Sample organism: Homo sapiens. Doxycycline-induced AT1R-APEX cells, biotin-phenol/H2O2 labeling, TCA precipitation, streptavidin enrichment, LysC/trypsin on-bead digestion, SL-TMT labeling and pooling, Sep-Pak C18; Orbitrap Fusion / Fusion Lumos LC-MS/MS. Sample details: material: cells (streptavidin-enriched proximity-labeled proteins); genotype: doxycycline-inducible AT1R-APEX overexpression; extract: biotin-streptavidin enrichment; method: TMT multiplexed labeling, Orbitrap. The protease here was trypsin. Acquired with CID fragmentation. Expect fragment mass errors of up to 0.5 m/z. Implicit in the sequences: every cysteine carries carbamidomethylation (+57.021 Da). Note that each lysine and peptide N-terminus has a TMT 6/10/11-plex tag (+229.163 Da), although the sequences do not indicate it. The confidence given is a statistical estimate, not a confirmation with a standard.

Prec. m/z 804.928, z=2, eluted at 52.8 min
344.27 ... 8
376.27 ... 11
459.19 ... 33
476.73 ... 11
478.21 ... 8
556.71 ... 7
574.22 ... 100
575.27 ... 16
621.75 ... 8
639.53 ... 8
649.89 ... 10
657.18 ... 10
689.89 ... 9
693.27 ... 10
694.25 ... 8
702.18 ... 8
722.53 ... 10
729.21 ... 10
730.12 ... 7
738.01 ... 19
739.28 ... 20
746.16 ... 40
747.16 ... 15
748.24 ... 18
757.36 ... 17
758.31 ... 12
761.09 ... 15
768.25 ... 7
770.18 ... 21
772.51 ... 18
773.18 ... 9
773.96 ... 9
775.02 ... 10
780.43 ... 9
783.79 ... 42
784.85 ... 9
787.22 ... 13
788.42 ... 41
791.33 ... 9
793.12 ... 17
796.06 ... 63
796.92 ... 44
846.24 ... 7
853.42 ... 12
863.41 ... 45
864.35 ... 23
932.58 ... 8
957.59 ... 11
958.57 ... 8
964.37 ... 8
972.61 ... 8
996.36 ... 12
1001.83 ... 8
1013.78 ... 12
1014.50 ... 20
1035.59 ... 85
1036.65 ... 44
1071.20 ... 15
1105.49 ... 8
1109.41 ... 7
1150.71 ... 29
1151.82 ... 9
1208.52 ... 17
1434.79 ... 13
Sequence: NDN[+0.9840]GDSYLVLIR (0.99)
PTMs: deamidation on N3
Calculated mass: 1607.8358 Da
Matched intensity: 48%
Cleavages seen: 8 of 11
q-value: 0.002
Ions assigned: 863.41 [y7], 1035.59 [y9 +GD], 1150.71 [y10 +N[+0.9840]], 344.27 [b1 +N], 459.19 [b2 +D], 574.22 [b3 +N[+0.9840]], 746.16 [b5 +GD], 996.36 [b7 +SY], 1109.41 [b8 +L], 1208.52 [b9 +V], 1434.79 [b11 +LI], 729.21 [b5-NH3], 796.06 [parent-H2O++], 575.27 [b3 13C], 747.16 [b5 13C], 864.35 [y7 13C], 1036.65 [y9 13C], 1151.82 [y10 13C]